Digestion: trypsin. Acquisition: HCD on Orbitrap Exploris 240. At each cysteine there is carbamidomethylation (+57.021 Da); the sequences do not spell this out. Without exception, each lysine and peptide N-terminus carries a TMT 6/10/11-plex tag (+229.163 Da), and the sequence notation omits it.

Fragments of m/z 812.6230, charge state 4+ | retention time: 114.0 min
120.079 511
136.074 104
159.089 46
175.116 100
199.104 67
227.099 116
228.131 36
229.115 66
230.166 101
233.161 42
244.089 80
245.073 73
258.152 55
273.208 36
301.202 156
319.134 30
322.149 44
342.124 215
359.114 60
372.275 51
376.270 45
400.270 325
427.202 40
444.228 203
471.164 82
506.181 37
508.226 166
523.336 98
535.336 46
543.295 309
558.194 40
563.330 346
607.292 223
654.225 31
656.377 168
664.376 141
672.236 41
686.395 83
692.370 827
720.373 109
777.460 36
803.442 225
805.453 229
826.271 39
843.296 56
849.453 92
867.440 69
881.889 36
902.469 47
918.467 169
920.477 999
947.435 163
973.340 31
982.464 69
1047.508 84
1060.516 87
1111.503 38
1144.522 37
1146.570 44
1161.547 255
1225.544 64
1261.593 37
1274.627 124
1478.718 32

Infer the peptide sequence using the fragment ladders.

For precursor m/z 812.6230 and charge 4+: neutral mass 3246.463 Da.

The y series is read from the C-terminus and starts from water plus a proton (19.018):
y1 175.116: +156.098 = R
y2 322.149: +147.033 = M(+15.99)
y3 508.226: +186.077 = W
y4 607.292: +99.066 = V
y5 720.373: +113.081 = L/I
y6 867.440: +147.067 = F
y7 982.464: +115.024 = D
y8 1111.503: +129.039 = E
y9 1225.544: +114.041 = N
Mass difference, last y ion to MH+: 2021.93 = residues not identified by this step

b ladder (N-terminus first), start = proton (1.007):
b1 301.202: +300.195 = A with the terminal +229.16
b2 400.270: +99.068 = V
b3 563.330: +163.060 = Y
b4 692.370: +129.040 = E
b5 805.453: +113.083 = L/I
b6 920.477: +115.024 = D
b8 1146.570: +226.093 = possibly E + P (order not shown)
b9 1261.593: +115.023 = D

b 1261.593 plus y 1225.544 differs from the neutral mass plus two protons by 761.34 = residues not identified by this step

Combined: AVYELD(226.093 Da)D(761.34 Da)NEDFLVWM[Oxidation]R. These steps give only the mass of each gap. L is written for L/I.

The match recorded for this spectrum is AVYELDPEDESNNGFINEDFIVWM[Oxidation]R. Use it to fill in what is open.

226.093 Da is PE, whose residues add up to 226.095.
761.34 Da is ESNNGFI, whose residues add up to 761.334.
Peptide mass: 3246.502 Da (calculated).

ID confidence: 0.99
Peaks accounted for: y1 at 175.116, y2 at 322.149, y3 at 508.226, y4 at 607.292, y5 at 720.373, y6 at 867.440, y7 at 982.464, y8 at 1111.503, y9 at 1225.544, b1 at 301.202, b2 at 400.270, b3 at 563.330, b4 at 692.370, b5 at 805.453, b6 at 920.477, b8 at 1146.570, b9 at 1261.593, y2-CH4SO at 258.152, y3-CH4SO at 444.228, y4-CH4SO at 543.295, y5-CH4SO at 656.377, y6-CH4SO at 803.442, y7-CH4SO at 918.467, y8-CH4SO at 1047.508, y9-CH4SO at 1161.547, y10-CH4SO at 1274.627, y12-CH4SO at 1478.718, b6-H2O at 902.469, a1 at 273.208, a2 at 372.275, a3 at 535.336, a4 at 664.376, a5 at 777.460, internal PE-CO at 199.104, internal PE at 227.099, internal IN at 228.131, internal LD at 229.115, internal NE at 244.089, internal ED at 245.073, internal NGF at 319.134, internal DPE at 342.124, internal NED at 359.114, internal PEDE at 471.164, internal NEDF at 506.181, internal PEDES at 558.194, internal PEDESN at 672.236, immonium F at 120.079, immonium Y at 136.074, immonium W at 159.089, cleaved tag at 230.166